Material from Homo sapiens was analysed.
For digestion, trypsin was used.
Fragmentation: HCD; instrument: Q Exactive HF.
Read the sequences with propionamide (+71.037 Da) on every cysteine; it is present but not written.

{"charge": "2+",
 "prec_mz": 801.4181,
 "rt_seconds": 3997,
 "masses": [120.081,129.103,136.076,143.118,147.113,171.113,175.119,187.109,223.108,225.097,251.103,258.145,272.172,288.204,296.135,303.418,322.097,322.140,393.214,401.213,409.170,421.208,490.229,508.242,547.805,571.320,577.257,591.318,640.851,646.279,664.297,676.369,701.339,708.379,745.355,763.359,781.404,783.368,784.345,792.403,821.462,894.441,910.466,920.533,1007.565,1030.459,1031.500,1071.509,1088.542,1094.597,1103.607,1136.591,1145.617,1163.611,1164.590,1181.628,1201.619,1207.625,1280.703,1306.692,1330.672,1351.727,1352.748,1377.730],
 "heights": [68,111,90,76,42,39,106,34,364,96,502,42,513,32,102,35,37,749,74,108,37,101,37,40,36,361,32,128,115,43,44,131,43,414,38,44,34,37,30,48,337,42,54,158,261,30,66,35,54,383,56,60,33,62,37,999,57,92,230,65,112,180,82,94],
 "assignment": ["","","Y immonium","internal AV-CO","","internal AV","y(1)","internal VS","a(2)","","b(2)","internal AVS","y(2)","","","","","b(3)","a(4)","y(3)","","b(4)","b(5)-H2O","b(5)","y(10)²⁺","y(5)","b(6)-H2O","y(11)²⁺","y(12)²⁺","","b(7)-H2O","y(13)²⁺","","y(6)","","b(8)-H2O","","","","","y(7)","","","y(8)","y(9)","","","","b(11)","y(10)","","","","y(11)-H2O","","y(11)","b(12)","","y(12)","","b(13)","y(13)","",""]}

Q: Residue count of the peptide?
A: 15 residues in total.

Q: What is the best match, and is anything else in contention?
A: SYAVSSSVLHGIEPR
How sure: near certain, 99%

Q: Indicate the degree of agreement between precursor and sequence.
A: Computed m/z 801.4177, giving +0.5 ppm error.